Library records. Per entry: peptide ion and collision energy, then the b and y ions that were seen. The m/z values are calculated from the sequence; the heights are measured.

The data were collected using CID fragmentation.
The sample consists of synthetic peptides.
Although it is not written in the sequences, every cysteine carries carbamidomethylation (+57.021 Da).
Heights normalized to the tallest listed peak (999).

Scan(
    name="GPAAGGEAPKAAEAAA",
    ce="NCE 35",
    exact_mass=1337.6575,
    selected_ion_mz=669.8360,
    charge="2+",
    peaks={226.119: (70, "b3"), 232.129: (20, "y3"), 297.156: (120, "b4"), 354.177: (60, "b5"), 361.172: (20, "y4"), 400.219: (20, "y9++"), 411.199: (50, "b6"), 432.209: (20, "y5"), 454.235: (10, "b11++"), 489.754: (40, "b12++"), 503.246: (160, "y6"), 521.762: (30, "y12++"), 540.241: (240, "b7"), 554.275: (270, "b13++"), 557.280: (10, "y13++"), 589.794: (909, "b14++"), 592.799: (40, "y14++"), 611.278: (859, "b8"), 625.312: (999, "b15++"), 631.341: (130, "y7"), 641.325: (110, "y15++"), 708.331: (50, "b9"), 728.394: (410, "y8"), 799.431: (300, "y9"), 836.426: (90, "b10"), 907.463: (80, "b11"), 928.473: (80, "y10"), 978.500: (150, "b12"), 985.495: (150, "y11"), 1042.516: (270, "y12"), 1107.543: (170, "b13"), 1113.553: (90, "y13"), 1178.580: (100, "b14"), 1184.591: (30, "y14")}
)

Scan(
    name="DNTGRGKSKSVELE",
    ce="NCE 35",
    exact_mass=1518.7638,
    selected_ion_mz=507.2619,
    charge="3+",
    peaks={148.060: (70, "y1"), 230.077: (50, "b2"), 261.145: (110, "y2"), 331.125: (10, "b3"), 390.187: (10, "y3"), 408.702: (20, "b8++"), 472.749: (30, "b9++"), 489.255: (50, "y4"), 516.265: (20, "b10++"), 544.247: (10, "b5"), 565.799: (40, "b11++"), 566.820: (60, "y10++"), 576.288: (10, "y5"), 595.330: (90, "y11++"), 601.269: (10, "b6"), 630.321: (460, "b12++"), 645.854: (230, "y12++"), 686.863: (999, "b13++"), 702.876: (10, "y13++"), 704.383: (10, "y6"), 729.364: (20, "b7"), 791.415: (50, "y7")}
)

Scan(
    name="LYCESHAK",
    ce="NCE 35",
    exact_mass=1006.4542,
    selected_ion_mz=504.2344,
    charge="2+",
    peaks={218.150: (20, "y2"), 277.155: (180, "b2"), 355.209: (30, "y3"), 366.161: (130, "y6++"), 395.663: (20, "b6++"), 437.185: (90, "b3"), 442.241: (100, "y4"), 447.692: (200, "y7++"), 566.228: (60, "b4"), 571.283: (170, "y5"), 653.260: (30, "b5"), 731.314: (999, "y6"), 790.319: (40, "b6"), 861.356: (60, "b7"), 894.377: (80, "y7")}
)

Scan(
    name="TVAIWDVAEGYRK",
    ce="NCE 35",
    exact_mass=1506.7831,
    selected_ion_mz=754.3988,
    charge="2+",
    peaks={272.160: (280, "b3"), 303.214: (70, "y2"), 385.245: (120, "b4"), 411.727: (30, "y7++"), 466.277: (40, "y3"), 469.241: (20, "y8++"), 523.299: (400, "y4"), 562.280: (200, "y9++"), 571.324: (90, "b5"), 618.822: (360, "y10++"), 652.341: (240, "y5"), 654.341: (999, "y11++"), 681.346: (200, "b12++"), 686.351: (170, "b6"), 703.875: (70, "y12++"), 723.378: (599, "y6"), 785.419: (50, "b7"), 822.447: (500, "y7"), 856.456: (40, "b8"), 937.474: (490, "y8"), 985.499: (40, "b9"), 1042.520: (10, "b10"), 1123.553: (979, "y9"), 1205.584: (20, "b11"), 1236.637: (100, "y10"), 1307.674: (160, "y11"), 1361.685: (30, "b12")}
)

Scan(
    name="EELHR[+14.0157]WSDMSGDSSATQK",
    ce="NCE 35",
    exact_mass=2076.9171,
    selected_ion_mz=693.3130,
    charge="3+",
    peaks={259.092: (40, "b2"), 275.171: (40, "y2"), 311.164: (20, "y6++"), 340.180: (50, "b5++"), 368.677: (20, "y7++"), 372.177: (30, "b3"), 376.219: (80, "y3"), 397.188: (30, "y8++"), 433.219: (80, "b6++"), 440.704: (100, "y9++"), 447.256: (90, "y4"), 476.735: (70, "b7++"), 506.224: (140, "y10++"), 509.235: (60, "b4"), 534.288: (999, "y5"), 563.738: (60, "y11++"), 599.769: (839, "b9++"), 607.254: (440, "y12++"), 621.320: (539, "y6"), 643.285: (599, "b10++"), 671.796: (549, "b11++"), 679.352: (160, "b5"), 700.293: (50, "y13++"), 729.309: (400, "b12++"), 736.347: (330, "y7"), 772.825: (180, "b13++"), 785.352: (539, "y14++"), 793.369: (859, "y8"), 816.341: (120, "b14++"), 851.860: (40, "b15++"), 853.881: (529, "y15++"), 865.432: (90, "b6"), 880.401: (839, "y9"), 902.384: (110, "b16++"), 910.423: (470, "y16++"), 952.464: (40, "b7"), 966.413: (240, "b17++"), 974.945: (30, "y17++"), 1011.441: (549, "y10"), 1067.490: (30, "b8"), 1126.468: (200, "y11"), 1198.531: (30, "b9"), 1213.500: (80, "y12"), 1399.579: (20, "y13")}
)

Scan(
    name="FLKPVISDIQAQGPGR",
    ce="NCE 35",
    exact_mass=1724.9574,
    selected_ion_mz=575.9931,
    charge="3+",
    peaks={175.119: (20, "y1"), 232.140: (20, "y2"), 257.640: (30, "y5++"), 261.160: (30, "b2"), 293.192: (40, "b5++"), 329.193: (250, "y3"), 349.734: (20, "b6++"), 357.188: (140, "y7++"), 386.215: (999, "y4"), 389.255: (80, "b3"), 393.250: (20, "b7++"), 413.730: (100, "y8++"), 450.763: (310, "b8++"), 471.244: (30, "y9++"), 486.307: (30, "b4"), 507.305: (370, "b9++"), 514.273: (699, "y5"), 585.376: (669, "b5"), 606.853: (509, "b11++"), 620.836: (20, "y12++"), 669.362: (80, "y13++"), 670.882: (989, "b12++"), 698.460: (140, "b6"), 699.393: (360, "b13++"), 713.369: (549, "y7"), 733.410: (70, "y14++"), 776.430: (40, "b15++"), 785.492: (50, "b7"), 789.952: (20, "y15++"), 826.453: (30, "y8"), 900.519: (370, "b8"), 941.480: (10, "y9"), 1013.603: (200, "b9"), 1028.512: (20, "y10"), 1141.662: (50, "b10"), 1212.699: (150, "b11")}
)

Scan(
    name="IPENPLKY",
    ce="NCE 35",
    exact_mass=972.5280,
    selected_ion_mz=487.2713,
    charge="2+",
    peaks={182.081: (180, "y1"), 211.144: (30, "b2"), 310.176: (50, "y2"), 340.187: (20, "b3"), 396.734: (100, "b7++"), 430.729: (999, "y7++"), 454.230: (40, "b4"), 520.313: (50, "y4"), 551.282: (40, "b5"), 634.356: (50, "y5"), 664.366: (200, "b6"), 763.398: (90, "y6"), 792.461: (110, "b7"), 860.451: (170, "y7")}
)

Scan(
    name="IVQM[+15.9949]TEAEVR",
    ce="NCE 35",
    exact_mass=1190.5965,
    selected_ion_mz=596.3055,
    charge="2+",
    peaks={175.119: (30, "y1"), 213.160: (70, "b2"), 274.187: (190, "y2"), 341.218: (90, "b3"), 403.230: (150, "y3"), 474.267: (220, "y4"), 488.254: (90, "b4"), 490.229: (999, "y8++"), 539.763: (150, "y9++"), 589.301: (30, "b5"), 603.310: (70, "y5"), 704.357: (210, "y6"), 718.344: (60, "b6"), 789.381: (50, "b7"), 851.393: (310, "y7"), 918.424: (80, "b8"), 979.451: (300, "y8"), 1017.492: (80, "b9"), 1078.520: (10, "y9")}
)

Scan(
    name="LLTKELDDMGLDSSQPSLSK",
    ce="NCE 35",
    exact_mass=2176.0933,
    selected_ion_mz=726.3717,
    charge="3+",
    peaks={227.175: (20, "b2"), 228.663: (10, "b4++"), 234.145: (70, "y2"), 328.223: (30, "b3"), 330.190: (40, "y6++"), 347.229: (40, "y3"), 349.726: (20, "b6++"), 373.706: (70, "y7++"), 407.239: (10, "b7++"), 417.222: (40, "y8++"), 434.261: (30, "y4"), 456.318: (30, "b4"), 474.735: (20, "y9++"), 530.273: (50, "b9++"), 531.314: (999, "y5"), 558.784: (110, "b10++"), 559.788: (100, "y11++"), 585.361: (30, "b5"), 615.326: (210, "b11++"), 625.308: (70, "y12++"), 659.372: (190, "y6"), 672.839: (350, "b12++"), 682.822: (90, "y13++"), 698.445: (230, "b6"), 716.355: (280, "b13++"), 740.335: (40, "y14++"), 746.404: (240, "y7"), 759.871: (140, "b14++"), 813.472: (70, "b7"), 823.901: (839, "b15++"), 833.436: (210, "y8"), 861.399: (40, "y16++"), 872.427: (80, "b16++"), 915.943: (300, "b17++"), 925.446: (40, "y17++"), 928.499: (70, "b8"), 948.463: (400, "y9"), 972.485: (330, "b18++"), 975.970: (50, "y18++"), 1016.001: (220, "b19++"), 1032.512: (20, "y19++"), 1059.539: (90, "b9"), 1061.547: (60, "y10"), 1116.561: (170, "b10"), 1118.569: (80, "y11"), 1229.645: (40, "b11"), 1344.672: (20, "b12")}
)

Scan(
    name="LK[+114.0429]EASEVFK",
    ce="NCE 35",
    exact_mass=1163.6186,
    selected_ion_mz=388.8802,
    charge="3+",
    peaks={147.113: (579, "y1"), 147.594: (30, "y2++"), 178.618: (210, "b2++"), 197.128: (160, "y3++"), 243.140: (430, "b3++"), 261.650: (300, "y4++"), 278.658: (519, "b4++"), 294.181: (899, "y2"), 305.166: (450, "y5++"), 322.174: (529, "b5++"), 340.684: (140, "y6++"), 356.229: (509, "b2"), 393.250: (519, "y3"), 405.206: (200, "y7++"), 436.230: (180, "b7++"), 485.272: (899, "b3"), 509.764: (60, "b8++"), 522.292: (999, "y4"), 526.275: (639, "y8++"), 556.309: (440, "b4"), 609.324: (719, "y5"), 643.341: (210, "b5"), 680.361: (150, "y6"), 772.384: (190, "b6"), 809.404: (100, "y7"), 871.452: (30, "b7")}
)